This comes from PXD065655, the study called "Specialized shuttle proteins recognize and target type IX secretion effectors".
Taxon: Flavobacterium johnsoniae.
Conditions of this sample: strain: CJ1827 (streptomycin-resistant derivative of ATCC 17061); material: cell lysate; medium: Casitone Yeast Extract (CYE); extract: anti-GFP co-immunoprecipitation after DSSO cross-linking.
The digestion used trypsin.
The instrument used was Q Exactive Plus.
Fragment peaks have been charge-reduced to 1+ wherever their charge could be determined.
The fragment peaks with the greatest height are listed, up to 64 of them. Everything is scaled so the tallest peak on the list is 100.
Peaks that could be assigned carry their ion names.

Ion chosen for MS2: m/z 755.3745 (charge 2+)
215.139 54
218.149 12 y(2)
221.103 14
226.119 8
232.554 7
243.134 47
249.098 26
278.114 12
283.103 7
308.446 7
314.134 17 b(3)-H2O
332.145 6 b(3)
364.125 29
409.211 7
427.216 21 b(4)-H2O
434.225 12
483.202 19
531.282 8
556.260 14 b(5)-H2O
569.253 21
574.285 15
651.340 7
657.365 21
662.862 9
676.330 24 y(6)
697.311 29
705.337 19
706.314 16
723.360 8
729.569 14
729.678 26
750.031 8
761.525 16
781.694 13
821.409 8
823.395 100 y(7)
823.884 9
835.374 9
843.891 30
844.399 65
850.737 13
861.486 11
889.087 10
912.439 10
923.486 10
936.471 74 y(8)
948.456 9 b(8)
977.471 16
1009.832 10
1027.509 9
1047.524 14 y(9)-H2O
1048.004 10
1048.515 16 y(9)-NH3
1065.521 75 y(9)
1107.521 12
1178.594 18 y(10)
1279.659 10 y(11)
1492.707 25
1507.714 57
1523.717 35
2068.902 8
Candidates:
#1 ETTLEIFNTQDAK [secure]
Mods: none
Precursor mass error: -0.9 ppm
Explained intensity: 33%
Bonds covered: 8 of 12
Measured neutral mass: 1508.734 Da